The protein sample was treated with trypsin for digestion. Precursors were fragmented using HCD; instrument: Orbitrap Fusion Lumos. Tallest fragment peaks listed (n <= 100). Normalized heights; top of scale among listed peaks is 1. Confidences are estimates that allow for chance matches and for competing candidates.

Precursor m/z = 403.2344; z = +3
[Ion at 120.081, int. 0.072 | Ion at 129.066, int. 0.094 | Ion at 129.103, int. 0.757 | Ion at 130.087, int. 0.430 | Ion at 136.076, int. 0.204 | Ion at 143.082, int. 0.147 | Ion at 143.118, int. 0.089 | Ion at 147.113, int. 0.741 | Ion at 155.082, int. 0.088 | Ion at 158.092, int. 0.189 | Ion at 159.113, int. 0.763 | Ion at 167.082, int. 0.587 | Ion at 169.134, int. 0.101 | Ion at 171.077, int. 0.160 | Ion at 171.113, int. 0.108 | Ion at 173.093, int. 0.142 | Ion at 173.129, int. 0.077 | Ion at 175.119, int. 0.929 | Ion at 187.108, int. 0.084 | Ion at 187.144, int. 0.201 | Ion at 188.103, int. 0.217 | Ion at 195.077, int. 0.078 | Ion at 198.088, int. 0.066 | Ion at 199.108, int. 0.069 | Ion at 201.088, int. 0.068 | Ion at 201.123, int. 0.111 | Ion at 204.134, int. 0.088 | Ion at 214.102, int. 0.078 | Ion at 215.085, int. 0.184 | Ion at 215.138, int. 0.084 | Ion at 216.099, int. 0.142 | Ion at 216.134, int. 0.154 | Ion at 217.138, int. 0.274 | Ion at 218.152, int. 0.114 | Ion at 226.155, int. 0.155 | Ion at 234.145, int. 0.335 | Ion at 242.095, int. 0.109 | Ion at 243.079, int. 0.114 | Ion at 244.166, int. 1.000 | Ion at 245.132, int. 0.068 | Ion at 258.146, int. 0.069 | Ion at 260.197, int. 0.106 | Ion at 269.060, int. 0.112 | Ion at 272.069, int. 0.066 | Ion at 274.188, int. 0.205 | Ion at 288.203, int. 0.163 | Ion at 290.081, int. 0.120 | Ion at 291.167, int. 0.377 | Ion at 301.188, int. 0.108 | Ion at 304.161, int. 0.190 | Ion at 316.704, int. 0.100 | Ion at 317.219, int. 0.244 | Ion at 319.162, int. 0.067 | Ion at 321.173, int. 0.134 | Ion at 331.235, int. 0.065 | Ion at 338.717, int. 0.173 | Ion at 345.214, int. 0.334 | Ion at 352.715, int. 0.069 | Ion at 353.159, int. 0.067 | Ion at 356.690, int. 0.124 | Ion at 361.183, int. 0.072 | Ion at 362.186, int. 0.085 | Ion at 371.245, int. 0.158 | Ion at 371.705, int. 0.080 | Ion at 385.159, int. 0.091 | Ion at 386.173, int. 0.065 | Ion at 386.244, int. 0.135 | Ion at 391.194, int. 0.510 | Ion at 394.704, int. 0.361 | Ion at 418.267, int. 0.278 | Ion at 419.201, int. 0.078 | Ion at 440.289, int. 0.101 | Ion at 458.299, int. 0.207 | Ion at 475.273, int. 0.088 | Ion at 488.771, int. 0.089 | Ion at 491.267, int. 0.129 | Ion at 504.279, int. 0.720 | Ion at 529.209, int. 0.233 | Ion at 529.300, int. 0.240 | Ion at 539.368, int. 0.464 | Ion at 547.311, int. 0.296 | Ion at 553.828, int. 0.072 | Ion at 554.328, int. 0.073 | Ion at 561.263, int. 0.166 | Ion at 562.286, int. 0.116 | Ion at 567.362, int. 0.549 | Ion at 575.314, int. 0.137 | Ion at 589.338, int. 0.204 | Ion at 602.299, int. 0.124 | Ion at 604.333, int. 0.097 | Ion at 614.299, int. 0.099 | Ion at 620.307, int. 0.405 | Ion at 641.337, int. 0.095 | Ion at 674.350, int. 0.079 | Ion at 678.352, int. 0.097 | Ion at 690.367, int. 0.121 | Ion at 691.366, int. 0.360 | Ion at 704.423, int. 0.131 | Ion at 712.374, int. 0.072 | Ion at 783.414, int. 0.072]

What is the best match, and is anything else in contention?
1. TLRPVHLSER, confident

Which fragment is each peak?
175.12 -> y1, 304.16 -> y2, 391.19 -> y3, 504.28 -> y4, 641.34 -> y5, 321.17 -> y5++, 553.83 -> y9++, 215.14 -> b2, 371.25 -> b3, 567.36 -> b5, 704.42 -> b6, 352.72 -> b6++, 158.09 -> y1-NH3, 488.77 -> y8-NH3++, 187.14 -> a2, 539.37 -> a5, 554.33 -> y9++ iso1

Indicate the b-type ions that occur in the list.
b2, b3, b5 and b6.

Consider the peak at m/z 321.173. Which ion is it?
Peak m/z 321.173 -> y5++: the last 5 residues (HLSER), charge 2+.